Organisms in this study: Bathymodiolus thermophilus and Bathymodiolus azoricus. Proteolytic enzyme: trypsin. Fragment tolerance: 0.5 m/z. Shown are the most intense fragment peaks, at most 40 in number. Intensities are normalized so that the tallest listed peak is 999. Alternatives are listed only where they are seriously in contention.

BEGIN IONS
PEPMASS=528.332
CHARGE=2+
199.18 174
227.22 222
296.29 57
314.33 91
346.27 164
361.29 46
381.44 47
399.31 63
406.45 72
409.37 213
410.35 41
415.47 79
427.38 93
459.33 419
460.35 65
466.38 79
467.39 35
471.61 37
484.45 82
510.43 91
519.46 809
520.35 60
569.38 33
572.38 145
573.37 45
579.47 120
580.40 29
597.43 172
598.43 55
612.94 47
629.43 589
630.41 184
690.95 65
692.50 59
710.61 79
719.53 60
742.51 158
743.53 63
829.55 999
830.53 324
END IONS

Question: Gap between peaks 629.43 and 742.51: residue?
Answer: The gap equals 113.08 and corresponds to leucine or isoleucine (L/I), which has a residue mass of 113.08.

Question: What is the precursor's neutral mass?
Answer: The neutral mass is 1054.649 Da, from (m/z − 1.00728) × 2.

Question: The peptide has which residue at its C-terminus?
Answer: Arginine (R).

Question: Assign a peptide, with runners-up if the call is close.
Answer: ILSLGIINGR [confident]

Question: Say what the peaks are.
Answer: 346.27 -> y(3), 459.33 -> y(4), 572.38 -> y(5), 629.43 -> y(6), 742.51 -> y(7), 829.55 -> y(8), 415.47 -> y(8) 2+, 227.22 -> b(2), 314.33 -> b(3), 427.38 -> b(4), 484.45 -> b(5), 597.43 -> b(6), 710.61 -> b(7), 296.29 -> b(3)-H2O, 409.37 -> b(4)-H2O, 466.38 -> b(5)-H2O, 579.47 -> b(6)-H2O, 692.50 -> b(7)-H2O, 199.18 -> a(2), 399.31 -> a(4), 519.46 -> precursor-H2O 2+, 460.35 -> y(4) iso1, 573.37 -> y(5) iso1, 580.40 -> b(6)-H2O iso1, 598.43 -> b(6) iso1, 630.41 -> y(6) iso1, 743.53 -> y(7) iso1, 830.53 -> y(8) iso1

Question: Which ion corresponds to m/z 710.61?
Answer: The ion observed at m/z 710.61 is b(7). It represents the first 7 residues (ILSLGII), charge 1+.

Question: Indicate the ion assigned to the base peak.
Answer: m/z: 829.55 | Ion: y(8) | Description: the last 8 residues (SLGIINGR), charge 1+

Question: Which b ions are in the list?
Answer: b2, b3, b4, b5, b6 and b7.